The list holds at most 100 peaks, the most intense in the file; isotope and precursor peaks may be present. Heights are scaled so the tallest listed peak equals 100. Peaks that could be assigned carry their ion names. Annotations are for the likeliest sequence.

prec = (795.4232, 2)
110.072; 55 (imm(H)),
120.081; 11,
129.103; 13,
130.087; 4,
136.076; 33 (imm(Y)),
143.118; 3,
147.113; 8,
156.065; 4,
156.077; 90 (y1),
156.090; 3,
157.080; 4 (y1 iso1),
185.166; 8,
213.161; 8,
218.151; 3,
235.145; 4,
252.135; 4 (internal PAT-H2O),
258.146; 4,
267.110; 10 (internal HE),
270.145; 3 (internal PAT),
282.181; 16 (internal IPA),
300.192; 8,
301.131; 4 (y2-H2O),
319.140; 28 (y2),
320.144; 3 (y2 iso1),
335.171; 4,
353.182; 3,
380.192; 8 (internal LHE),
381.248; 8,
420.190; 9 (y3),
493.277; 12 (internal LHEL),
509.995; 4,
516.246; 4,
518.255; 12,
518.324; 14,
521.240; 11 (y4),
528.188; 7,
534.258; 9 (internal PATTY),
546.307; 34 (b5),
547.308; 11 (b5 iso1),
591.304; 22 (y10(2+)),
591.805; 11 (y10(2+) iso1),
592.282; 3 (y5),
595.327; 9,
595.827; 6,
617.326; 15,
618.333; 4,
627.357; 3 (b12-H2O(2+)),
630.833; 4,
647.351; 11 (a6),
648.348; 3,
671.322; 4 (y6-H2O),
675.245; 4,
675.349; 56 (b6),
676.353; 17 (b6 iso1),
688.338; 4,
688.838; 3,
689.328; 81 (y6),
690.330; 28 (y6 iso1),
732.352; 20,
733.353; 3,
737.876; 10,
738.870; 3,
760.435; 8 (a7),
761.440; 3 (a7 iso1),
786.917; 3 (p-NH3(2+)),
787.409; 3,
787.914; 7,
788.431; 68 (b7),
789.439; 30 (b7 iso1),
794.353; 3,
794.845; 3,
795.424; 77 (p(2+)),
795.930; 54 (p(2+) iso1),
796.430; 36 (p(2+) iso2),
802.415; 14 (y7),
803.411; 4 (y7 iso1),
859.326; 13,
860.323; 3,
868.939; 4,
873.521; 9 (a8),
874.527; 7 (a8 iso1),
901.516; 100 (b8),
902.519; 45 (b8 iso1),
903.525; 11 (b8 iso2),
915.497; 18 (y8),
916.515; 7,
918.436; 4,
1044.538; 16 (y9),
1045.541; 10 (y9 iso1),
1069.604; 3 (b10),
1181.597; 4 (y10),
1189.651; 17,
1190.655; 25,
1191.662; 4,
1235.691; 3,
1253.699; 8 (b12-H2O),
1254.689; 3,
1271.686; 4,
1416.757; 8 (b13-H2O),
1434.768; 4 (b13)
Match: [Gln->pyro-Glu]-QLALHELIPATTYH, probability 99%
PTMs: cyclisation to pyroglutamate on the N-terminus | Chemical formula: C74H112N18O21 | Source protein: ADP-ribosylation factor-like protein 4C (ARL4C, P56559) | Location: 143-156 | Measured neutral mass: 1588.832 Da | Order taken from the database: Q1-L4

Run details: The sample is from Homo sapiens. These are HCD spectra.